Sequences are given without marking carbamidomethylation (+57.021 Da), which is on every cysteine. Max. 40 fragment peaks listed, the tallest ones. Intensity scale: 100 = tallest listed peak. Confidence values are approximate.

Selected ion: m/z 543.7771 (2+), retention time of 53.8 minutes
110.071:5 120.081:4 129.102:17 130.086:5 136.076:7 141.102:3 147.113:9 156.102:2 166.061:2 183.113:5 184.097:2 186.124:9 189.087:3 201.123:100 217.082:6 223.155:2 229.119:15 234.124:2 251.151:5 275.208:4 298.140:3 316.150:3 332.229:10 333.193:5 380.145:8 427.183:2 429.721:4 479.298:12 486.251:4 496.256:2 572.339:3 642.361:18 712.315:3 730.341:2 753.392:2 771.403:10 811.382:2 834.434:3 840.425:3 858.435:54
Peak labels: {"y(1)": 147.113, "y(2)": 275.208, "y(3)": 332.229, "y(4)": 479.298, "y(5)": 642.361, "y(6)": 771.403, "y(7)": 858.435, "y(7) 2+": 429.721, "b(2)": 229.119, "b(3)": 316.150, "y(1)-H2O": 129.102, "y(1)-NH3": 130.086, "y(6)-H2O": 753.392, "y(7)-H2O": 840.425, "b(3)-H2O": 298.140, "b(4)-H2O": 427.183, "a(2)": 201.123, "internal GK": 186.124, "internal SE-CO": 189.087, "internal SE": 217.082, "internal FGK": 333.193, "internal SEY": 380.145, "internal YFGK": 496.256, "immonium F": 120.081, "immonium Y": 136.076}
Likeliest peptide: DLSEYFGKK 0.99
Modified residues: none; Calculated mass: 1085.5393 Da; Precursor mass error: +0.3 ppm; Share of listed intensity explained: 88%; Backbone bonds with an ion: 7 of 8; Species: Dehalobacter restrictus; Neutral mass: 1085.540 Da

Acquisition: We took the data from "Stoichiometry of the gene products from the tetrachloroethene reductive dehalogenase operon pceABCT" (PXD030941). Material from Dehalobacter restrictus was analysed. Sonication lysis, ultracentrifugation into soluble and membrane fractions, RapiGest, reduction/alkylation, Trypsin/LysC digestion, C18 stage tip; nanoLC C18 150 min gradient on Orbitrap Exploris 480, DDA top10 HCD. Peptides were generated by digestion with trypsin. Run on Orbitrap Exploris 480, fragmented with HCD.